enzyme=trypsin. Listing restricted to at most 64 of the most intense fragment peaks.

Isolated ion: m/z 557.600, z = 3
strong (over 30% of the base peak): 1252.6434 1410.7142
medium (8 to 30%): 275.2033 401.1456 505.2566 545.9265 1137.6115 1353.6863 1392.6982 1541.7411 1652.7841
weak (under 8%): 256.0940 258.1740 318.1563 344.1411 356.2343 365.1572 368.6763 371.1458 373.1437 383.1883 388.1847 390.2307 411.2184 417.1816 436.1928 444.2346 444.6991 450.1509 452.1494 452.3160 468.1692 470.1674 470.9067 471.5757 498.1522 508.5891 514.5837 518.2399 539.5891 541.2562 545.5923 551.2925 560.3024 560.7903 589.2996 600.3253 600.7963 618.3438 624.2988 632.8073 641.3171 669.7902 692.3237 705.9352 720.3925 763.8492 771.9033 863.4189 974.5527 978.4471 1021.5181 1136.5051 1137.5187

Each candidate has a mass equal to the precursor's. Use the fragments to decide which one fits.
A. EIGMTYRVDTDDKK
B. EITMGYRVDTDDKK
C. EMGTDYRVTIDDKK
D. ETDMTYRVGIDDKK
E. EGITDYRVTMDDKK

Best fit: C
Ion matches (b and y): 4 for A, 4 for B, 10 for C, 5 for D and 4 for E.

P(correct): 0.99
Assigned peaks: 258.1740: y_2-NH3 | 275.2033: y_2 | 344.1411: int IDD | 390.2307: y_3 | 401.1456: b_4-H2O | 470.9067: y_12+++ | 505.2566: y_4 | 514.5837: y_13+++ | 560.3024: y_9-H2O++ | 560.7903: y_9-NH3++ | 600.3253: y_5-H2O | 618.3438: y_5 | 974.5527: y_8 | 1137.6115: y_9 | 1252.6434: y_10 | 1353.6863: y_11 | 1392.6982: y_12-H2O | 1410.7142: y_12 | 1541.7411: y_13